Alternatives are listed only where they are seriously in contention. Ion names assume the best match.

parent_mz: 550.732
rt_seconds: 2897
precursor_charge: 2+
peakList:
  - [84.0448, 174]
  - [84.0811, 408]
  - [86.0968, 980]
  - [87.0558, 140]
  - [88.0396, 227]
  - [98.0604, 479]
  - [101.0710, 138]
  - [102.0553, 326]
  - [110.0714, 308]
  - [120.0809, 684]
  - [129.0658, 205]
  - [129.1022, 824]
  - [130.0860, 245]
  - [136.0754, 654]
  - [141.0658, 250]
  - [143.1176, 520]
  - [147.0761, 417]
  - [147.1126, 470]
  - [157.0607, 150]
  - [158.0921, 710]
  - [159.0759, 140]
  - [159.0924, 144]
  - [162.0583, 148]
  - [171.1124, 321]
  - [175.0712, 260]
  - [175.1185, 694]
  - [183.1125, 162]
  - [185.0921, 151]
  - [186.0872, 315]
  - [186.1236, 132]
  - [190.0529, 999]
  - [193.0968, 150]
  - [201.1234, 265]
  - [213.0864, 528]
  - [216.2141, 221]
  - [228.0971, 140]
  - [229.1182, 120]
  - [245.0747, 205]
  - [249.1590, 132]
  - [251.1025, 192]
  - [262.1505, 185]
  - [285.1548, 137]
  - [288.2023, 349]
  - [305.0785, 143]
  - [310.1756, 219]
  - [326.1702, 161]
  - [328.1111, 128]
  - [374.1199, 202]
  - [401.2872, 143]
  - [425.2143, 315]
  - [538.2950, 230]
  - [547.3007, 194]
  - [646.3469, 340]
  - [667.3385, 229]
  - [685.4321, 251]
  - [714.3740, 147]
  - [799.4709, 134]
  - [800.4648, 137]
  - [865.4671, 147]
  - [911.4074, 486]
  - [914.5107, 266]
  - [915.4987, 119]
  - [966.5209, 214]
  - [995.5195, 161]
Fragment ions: y1 +R at 175.1185, y2 +S at 262.1505, y3 +Y at 425.2143, y4 +L at 538.2950, y5 +E at 667.3385, y7 +DE at 911.4074, b1 +(ac)-M(ox) at 190.0529, b2 +D at 305.0785, y1-NH3 at 158.0921, a1 at 162.0583, int DEE at 374.1199, imm(E-H2O) at 84.0448, imm(L/I) at 86.0968, imm(D) at 88.0396, imm(E) at 102.0553, imm(Y) at 136.0754
Suggested sequence: (ac)-M(ox)DEELYSR
Reliability: high
Molecular formula: C45H69N11O19S; Monoisotopic mass: 1099.4492 Da; Intensity explained: 36%; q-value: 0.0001; Precursor neutral mass: 1099.449 Da; Stretches of unproven order: none

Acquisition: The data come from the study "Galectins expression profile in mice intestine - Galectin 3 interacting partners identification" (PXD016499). Sample from Mus musculus. Jejunum enterocyte lysates (Triton X-100/NP40); lactose-agarose pull-down with on-bead trypsin/LysC digestion, or Gal3-His Ni-NTA pull-down, SDS-PAGE band, in-gel digestion, StageTip desalting; nanoLC-MS/MS on Q Exactive HF-X or Orbitrap Fusion. Proteins were subjected to digestion with trypsin. These are HCD spectra.